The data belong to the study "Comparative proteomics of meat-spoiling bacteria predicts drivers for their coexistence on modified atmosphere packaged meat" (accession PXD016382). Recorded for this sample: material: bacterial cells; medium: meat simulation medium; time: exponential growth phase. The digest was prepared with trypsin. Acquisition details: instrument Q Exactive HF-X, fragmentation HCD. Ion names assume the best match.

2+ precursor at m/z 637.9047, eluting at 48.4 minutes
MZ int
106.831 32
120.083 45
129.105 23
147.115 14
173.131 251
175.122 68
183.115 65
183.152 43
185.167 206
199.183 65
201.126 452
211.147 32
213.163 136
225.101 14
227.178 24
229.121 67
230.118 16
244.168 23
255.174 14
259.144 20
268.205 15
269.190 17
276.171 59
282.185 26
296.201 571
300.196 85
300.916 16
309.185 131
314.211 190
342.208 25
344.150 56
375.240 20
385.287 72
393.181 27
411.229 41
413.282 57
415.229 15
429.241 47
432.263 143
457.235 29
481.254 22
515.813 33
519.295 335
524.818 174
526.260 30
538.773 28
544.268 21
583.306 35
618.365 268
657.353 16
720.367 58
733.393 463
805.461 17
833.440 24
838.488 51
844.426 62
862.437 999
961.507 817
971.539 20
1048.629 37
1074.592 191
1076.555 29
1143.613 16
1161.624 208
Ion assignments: 147.115 y(1) +K, 244.168 y(2) +P, 838.488 y(8), 1048.629 y(10) +PL, 524.818 y(10)^2, 227.178 b(2) +LL, 129.105 y(1)-H2O, 515.813 y(10)-H2O^2, 199.183 a(2)
Best hit: LLPLTTALHAPK, probable, 90%
Modifications: none | Elemental formula: C60H103N15O15 | Error: +14.9 ppm | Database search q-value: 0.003 | Residues the ladder does not order: P3-L4, T5-A10
Likely co-fragmented peptide: ISIVEDVSGVTR, charge 2, m/z 637.86; its peaks: 175.122 y(1), 201.126 b(2), 276.171 y(2), 314.211 b(3), 375.240 y(3), 413.282 b(4), 432.263 y(4), 519.295 y(5), 618.365 y(6), 657.353 b(6), 733.393 y(7), 862.437 y(8), 961.507 y(9), 1074.592 y(10), 1161.624 y(11)